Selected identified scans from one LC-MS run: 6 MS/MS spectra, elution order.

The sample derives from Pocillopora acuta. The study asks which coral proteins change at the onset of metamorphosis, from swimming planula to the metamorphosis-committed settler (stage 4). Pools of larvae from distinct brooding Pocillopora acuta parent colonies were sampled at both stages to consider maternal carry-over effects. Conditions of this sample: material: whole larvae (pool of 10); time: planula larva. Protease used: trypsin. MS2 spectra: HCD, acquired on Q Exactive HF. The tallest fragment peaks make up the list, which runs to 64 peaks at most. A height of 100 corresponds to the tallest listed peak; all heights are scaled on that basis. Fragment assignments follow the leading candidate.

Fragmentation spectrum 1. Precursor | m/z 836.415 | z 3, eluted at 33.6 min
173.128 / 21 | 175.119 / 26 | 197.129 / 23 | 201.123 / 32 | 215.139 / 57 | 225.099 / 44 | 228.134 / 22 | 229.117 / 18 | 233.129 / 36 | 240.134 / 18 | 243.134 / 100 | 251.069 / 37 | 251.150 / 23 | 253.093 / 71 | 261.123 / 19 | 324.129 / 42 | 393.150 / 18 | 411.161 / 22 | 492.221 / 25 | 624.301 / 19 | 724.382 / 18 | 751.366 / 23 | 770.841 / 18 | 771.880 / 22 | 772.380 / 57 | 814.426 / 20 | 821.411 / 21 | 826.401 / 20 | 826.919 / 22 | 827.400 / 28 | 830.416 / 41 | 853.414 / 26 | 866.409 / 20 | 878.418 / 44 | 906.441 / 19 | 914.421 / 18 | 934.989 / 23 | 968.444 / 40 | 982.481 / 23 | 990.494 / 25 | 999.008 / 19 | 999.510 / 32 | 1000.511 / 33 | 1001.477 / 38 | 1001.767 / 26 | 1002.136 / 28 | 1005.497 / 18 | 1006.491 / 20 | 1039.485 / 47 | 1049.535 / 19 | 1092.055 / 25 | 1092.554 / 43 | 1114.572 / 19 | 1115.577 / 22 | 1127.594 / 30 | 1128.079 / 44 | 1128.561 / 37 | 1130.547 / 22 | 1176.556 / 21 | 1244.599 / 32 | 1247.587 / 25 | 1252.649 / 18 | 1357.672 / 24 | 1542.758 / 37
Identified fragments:
y9	1000.511
y11	1244.599
y12	1357.672
y14	1542.758
y14 2+	771.880
y15 2+	821.411
y17 2+	934.989
y18 2+	999.008
y20 2+	1092.055
y21 2+	1127.594
b2	253.093
b3	324.129
b4	411.161
b7	751.366
y18-NH3 2+	990.494
b4-H2O	393.150
b5-H2O	492.221
a2	225.099
prec-NH3 3+	830.416
y14 2+ isotope	772.380
y18 2+ isotope	999.510
y20 2+ isotope	1092.554
Peptide: DHASVQLNVGQIDETGRFTGSFK picked at isotope +1 [probable]; or DHASVQLN[Deamidated]VGQIDETGRFTGSFK [outside chance]
The extra dalton could be deamidation or an isotope peak.
Observed mass: 2506.223 Da (M+1 peak) | Stretches of unproven order: D1-H2, G10-Q11, D13-E14, T15-K23

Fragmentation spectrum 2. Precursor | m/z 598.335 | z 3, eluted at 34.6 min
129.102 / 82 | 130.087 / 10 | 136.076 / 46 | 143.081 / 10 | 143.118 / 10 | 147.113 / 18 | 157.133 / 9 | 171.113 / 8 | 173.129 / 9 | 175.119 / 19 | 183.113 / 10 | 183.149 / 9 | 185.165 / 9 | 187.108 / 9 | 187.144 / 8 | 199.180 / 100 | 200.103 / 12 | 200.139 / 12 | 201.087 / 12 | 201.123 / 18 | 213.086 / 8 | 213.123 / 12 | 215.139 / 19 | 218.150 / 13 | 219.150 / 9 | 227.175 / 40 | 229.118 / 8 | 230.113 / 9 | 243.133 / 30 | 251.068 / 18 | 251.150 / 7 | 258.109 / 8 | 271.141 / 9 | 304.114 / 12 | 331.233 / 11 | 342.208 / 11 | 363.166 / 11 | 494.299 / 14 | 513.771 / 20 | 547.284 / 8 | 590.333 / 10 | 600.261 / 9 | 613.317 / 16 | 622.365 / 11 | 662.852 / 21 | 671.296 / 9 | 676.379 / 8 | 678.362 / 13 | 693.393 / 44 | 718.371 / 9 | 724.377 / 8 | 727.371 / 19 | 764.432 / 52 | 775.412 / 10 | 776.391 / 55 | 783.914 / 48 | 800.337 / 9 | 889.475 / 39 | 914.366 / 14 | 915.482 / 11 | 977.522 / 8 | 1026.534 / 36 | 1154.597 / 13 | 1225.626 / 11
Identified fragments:
y5	590.333
y7	776.391
y8	889.475
y9	1026.534
y9 2+	513.771
y10	1154.597
y11	1225.626
y11 2+	613.317
y12 2+	662.852
y13 2+	727.371
y14 2+	783.914
b2	227.175
y13-H2O 2+	718.371
a2	199.180
Peptide: LILEVAQHLGENTVRT [secure]
Observed mass: 1791.983 Da | Specificity: one end was not made by the enzyme | Stretches of unproven order: G10-E11, N12-T16

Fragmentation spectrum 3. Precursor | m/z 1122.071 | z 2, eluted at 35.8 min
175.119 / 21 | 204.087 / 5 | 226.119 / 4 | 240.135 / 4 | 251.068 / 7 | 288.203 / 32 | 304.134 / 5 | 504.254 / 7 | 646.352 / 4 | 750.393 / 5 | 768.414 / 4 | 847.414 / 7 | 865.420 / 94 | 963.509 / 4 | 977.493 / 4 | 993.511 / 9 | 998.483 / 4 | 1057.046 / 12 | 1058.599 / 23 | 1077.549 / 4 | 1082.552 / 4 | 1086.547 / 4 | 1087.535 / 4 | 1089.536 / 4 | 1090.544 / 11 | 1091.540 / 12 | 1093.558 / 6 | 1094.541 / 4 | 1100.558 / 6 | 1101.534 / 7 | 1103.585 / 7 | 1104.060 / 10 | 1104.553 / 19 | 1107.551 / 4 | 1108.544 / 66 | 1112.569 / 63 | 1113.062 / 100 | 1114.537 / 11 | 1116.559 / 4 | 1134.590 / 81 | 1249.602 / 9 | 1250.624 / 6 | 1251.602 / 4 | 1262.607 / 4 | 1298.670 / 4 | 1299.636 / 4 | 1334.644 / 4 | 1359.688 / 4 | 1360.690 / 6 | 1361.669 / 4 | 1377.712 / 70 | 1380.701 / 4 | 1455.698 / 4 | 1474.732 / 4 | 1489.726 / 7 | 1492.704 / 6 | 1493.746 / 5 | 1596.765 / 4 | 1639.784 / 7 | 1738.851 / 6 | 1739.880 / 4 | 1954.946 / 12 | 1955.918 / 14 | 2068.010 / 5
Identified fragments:
y1	175.119
y2	288.203
y6	646.352
y11	1134.590
y12	1249.602
y13	1377.712
y19 2+	1057.046
b4	504.254
b6	750.393
b7	865.420
b8	993.511
b9	1108.544
b14	1596.765
b18	1954.946
b19	2068.010
y13-H2O	1359.688
y13-NH3	1360.690
y14-H2O	1474.732
b7-H2O	847.414
b9-H2O	1090.544
prec-H2O 2+	1112.569
prec-NH3 2+	1113.062
b9-H2O isotope	1091.540
Peptide: EAFRVFDKDGNGFISAAELR picked at isotope +1 [secure]
Observed mass: 2242.127 Da (M+1 peak) | Stretches of unproven order: A2-R4, V5-F6, G10-I14, S15-E18

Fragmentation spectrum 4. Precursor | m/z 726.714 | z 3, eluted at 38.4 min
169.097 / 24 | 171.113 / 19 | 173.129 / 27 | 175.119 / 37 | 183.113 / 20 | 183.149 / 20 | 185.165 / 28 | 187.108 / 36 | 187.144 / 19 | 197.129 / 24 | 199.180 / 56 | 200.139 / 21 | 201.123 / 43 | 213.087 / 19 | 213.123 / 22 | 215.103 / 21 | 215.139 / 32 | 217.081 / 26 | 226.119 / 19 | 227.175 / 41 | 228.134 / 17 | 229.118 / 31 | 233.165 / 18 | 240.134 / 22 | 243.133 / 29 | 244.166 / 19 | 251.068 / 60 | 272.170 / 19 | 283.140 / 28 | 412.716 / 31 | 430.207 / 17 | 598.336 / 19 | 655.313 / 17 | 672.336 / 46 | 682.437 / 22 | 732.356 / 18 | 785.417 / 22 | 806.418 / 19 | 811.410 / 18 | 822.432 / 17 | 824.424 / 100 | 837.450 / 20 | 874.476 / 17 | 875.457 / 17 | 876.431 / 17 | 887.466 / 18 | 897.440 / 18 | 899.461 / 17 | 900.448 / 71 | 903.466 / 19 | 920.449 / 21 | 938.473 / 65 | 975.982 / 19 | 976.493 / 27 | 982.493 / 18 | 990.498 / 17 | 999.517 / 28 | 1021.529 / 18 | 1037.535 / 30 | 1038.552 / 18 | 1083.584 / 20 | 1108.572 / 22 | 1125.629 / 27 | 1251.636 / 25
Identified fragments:
y6	598.336
y8	824.424
y8 2+	412.716
y9	938.473
y10	1037.535
y12	1251.636
b3	240.134
y2-NH3	187.108
y8-H2O	806.418
y9-H2O	920.449
int(PAN)	283.140
int(PANF)	430.207
int(PANFLE)	672.336
Peptide: AAPANFLEIDVVNPETHGVGK [probable]
Observed mass: 2177.120 Da | Specificity: one end was not made by the enzyme | Stretches of unproven order: A1-P3, A4-I9, D10-V11, P14-E15, T16-K21

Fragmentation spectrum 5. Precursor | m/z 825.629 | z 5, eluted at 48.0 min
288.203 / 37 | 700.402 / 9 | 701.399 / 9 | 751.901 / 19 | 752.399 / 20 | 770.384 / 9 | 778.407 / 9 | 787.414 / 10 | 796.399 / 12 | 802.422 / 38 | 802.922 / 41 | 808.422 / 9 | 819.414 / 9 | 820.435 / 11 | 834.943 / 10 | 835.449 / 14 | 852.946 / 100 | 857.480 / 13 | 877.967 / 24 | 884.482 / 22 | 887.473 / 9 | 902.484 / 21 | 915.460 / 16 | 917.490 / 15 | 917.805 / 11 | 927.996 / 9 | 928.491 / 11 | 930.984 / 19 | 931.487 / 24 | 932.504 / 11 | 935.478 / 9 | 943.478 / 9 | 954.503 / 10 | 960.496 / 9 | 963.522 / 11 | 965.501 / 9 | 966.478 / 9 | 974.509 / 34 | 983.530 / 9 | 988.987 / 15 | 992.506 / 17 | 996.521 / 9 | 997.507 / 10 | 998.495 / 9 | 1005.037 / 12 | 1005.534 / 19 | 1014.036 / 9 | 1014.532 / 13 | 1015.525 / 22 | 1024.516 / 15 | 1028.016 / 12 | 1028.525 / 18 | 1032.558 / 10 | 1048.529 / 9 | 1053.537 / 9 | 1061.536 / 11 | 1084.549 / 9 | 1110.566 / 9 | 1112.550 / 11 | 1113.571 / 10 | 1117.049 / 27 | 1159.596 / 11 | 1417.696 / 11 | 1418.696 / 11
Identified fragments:
y2	288.203
y6	701.399
y9	983.530
y12 2+	700.402
y13 2+	751.901
y14 2+	802.422
y15 2+	852.946
y16 2+	902.484
y17 2+	930.984
y18 2+	974.509
b14 2+	778.407
b15 2+	834.943
b16 2+	884.482
b17 2+	927.996
b18 2+	963.522
b19 2+	1014.036
b22 2+	1159.596
y9-H2O	965.501
y10-NH3	1113.571
b18-H2O 2+	954.503
b19-H2O 2+	1005.037
b19-NH3 2+	1005.534
y13 2+ isotope	752.399
y14 2+ isotope	802.922
b15 2+ isotope	835.449
b17 2+ isotope	928.491
y17 2+ isotope	931.487
b19 2+ isotope	1014.532
Peptide: TLKLTTPTYGDLNHLVSATM[+15.9949]SGVTTCLRFPGQLNADLR picked at isotope +3 [probable]
Observed mass: 4123.109 Da (M+3 peak)

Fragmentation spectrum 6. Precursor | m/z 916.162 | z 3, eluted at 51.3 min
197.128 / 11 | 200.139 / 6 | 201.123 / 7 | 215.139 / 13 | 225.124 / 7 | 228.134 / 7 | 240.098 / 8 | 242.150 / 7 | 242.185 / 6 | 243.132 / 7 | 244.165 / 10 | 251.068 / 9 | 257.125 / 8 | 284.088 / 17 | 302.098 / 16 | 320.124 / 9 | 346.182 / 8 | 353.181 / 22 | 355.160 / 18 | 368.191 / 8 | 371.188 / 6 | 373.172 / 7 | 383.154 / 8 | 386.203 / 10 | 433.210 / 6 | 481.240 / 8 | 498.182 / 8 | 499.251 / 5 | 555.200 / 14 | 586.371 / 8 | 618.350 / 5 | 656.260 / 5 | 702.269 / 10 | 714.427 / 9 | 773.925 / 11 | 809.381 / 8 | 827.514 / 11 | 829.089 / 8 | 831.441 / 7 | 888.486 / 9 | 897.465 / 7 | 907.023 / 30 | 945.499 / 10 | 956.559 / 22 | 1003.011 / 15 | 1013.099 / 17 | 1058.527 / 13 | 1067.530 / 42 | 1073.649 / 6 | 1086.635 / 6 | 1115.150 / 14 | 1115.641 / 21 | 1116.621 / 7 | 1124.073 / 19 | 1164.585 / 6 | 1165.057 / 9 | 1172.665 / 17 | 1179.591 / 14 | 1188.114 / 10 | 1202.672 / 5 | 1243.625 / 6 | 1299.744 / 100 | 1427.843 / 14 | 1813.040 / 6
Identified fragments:
y5	586.371
y7	827.514
y9	1073.649
y11	1299.744
y12	1427.843
y12 2+	714.427
y17	1813.040
y17 2+	907.023
y18 2+	956.559
y19 2+	1013.099
y20 2+	1086.635
y21 2+	1115.150
y22 2+	1172.665
b3	302.098
b3-H2O	284.088
b4-H2O	383.154
b5-H2O	498.182
b6-H2O	555.200
b7-H2O	702.269
int(VQ-CO)	200.139
int(SL)	201.123
int(VQ)	228.134
int(QI)	242.150
int(LK)	242.185
int(DGF)	320.124
int(DGFL)	433.210
Peptide: EGDVDGFLVGGASLKPEFVQIINARL picked at isotope +2 [secure]
Observed mass: 2745.464 Da (M+2 peak) | Stretches of unproven order: E1-D3, G10-L14, P16-E17, F18-V19, Q20-I21, I22-L26